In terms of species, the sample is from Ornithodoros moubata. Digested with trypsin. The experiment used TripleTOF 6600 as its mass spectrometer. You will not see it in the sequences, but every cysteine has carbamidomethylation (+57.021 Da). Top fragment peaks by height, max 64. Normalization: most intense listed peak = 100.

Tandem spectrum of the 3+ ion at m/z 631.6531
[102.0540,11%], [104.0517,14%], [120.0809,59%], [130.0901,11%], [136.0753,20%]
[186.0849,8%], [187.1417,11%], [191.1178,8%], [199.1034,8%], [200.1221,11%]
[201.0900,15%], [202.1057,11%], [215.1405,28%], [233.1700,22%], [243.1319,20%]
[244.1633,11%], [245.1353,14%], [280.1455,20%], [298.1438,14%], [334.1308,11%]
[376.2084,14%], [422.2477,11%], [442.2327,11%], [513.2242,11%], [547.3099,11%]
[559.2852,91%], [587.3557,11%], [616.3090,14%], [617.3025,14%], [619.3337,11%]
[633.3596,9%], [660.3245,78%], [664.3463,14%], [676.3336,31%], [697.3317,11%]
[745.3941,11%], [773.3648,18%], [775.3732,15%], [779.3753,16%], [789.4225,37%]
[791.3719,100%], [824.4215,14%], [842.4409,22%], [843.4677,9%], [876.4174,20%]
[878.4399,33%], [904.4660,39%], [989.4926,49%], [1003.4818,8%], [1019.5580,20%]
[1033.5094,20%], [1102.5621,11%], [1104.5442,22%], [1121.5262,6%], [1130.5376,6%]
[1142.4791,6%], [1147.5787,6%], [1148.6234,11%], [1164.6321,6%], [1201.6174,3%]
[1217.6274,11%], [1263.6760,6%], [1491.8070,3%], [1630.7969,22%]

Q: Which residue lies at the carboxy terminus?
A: Arginine (R).

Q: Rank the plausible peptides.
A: ITDFAQLAEIMTPESAR
Chance of being right: 99%

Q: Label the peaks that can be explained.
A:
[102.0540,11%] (Imm-E), [104.0517,14%] (Imm-M), [120.0809,59%] (Imm-F), [130.0901,11%] (?), [136.0753,20%] (?)
[186.0849,8%] (?), [187.1417,11%] (a2), [191.1178,8%] (?), [199.1034,8%] (?), [200.1221,11%] (?)
[201.0900,15%] (AE internal), [202.1057,11%] (?), [215.1405,28%] (b2), [233.1700,22%] (?), [243.1319,20%] (EI internal)
[244.1633,11%] (?), [245.1353,14%] (IM internal), [280.1455,20%] (y5^2), [298.1438,14%] (?), [334.1308,11%] (?)
[376.2084,14%] (?), [422.2477,11%] (?), [442.2327,11%] (QLAE internal), [513.2242,11%] (?), [547.3099,11%] (?)
[559.2852,91%] (y5), [587.3557,11%] (?), [616.3090,14%] (?), [617.3025,14%] (?), [619.3337,11%] (?)
[633.3596,9%] (?), [660.3245,78%] (y6), [664.3463,14%] (y12-H2O^2), [676.3336,31%] (b6), [697.3317,11%] (?)
[745.3941,11%] (?), [773.3648,18%] (y7-H2O), [775.3732,15%] (?), [779.3753,16%] (?), [789.4225,37%] (b7)
[791.3719,100%] (y7), [824.4215,14%] (?), [842.4409,22%] (b8-H2O), [843.4677,9%] (?), [876.4174,20%] (?)
[878.4399,33%] (?), [904.4660,39%] (y8), [989.4926,49%] (b9), [1003.4818,8%] (?), [1019.5580,20%] (?)
[1033.5094,20%] (y9), [1102.5621,11%] (b10), [1104.5442,22%] (y10), [1121.5262,6%] (?), [1130.5376,6%] (?)
[1142.4791,6%] (?), [1147.5787,6%] (?), [1148.6234,11%] (?), [1164.6321,6%] (?), [1201.6174,3%] (?)
[1217.6274,11%] (y11), [1263.6760,6%] (?), [1491.8070,3%] (?), [1630.7969,22%] (b15-NH3)

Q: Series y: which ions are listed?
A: y5, y6, y7, y8, y9, y10 and y11.

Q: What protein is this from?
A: Peroxinectin (A0A1Z5LBE6), residues 382 to 398.

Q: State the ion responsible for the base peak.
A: The peak at m/z 791.3719 comes from y7, that is, the last 7 residues (MTPESAR), charge 1+.